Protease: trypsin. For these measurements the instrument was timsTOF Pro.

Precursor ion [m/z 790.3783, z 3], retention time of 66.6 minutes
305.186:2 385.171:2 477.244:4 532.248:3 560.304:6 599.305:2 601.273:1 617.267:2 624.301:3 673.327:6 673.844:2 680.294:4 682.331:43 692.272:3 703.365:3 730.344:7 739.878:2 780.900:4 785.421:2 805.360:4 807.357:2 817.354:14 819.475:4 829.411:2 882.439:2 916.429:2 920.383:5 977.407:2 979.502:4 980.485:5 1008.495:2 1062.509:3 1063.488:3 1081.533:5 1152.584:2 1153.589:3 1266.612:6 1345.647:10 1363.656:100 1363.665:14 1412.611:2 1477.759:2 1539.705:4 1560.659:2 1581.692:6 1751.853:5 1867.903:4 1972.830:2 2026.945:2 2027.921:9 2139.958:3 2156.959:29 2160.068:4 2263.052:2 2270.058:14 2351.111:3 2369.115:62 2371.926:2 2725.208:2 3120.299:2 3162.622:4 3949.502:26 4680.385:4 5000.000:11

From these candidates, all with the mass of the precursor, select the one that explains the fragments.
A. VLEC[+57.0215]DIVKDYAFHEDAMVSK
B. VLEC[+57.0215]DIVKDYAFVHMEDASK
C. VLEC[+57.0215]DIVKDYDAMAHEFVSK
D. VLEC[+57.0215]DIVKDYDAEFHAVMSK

Answer: B
How many b and y ions does each candidate match? 11 for A, 14 for B, 8 for C and 8 for D.

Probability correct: 99%
Fragment assignments: [(305.186, "y(3)"), (680.294, "y(6)"), (817.354, "y(7)"), (916.429, "y(8)"), (1063.488, "y(9)"), (532.248, "y(9) 2+"), (1412.611, "y(12)"), (1867.903, "y(16)"), (2027.921, "y(17)"), (2156.959, "y(18)"), (2270.058, "y(19)"), (617.267, "b(5)"), (730.344, "b(6)"), (829.411, "b(7)"), (2139.958, "y(18)-NH3"), (2369.115, "precursor")]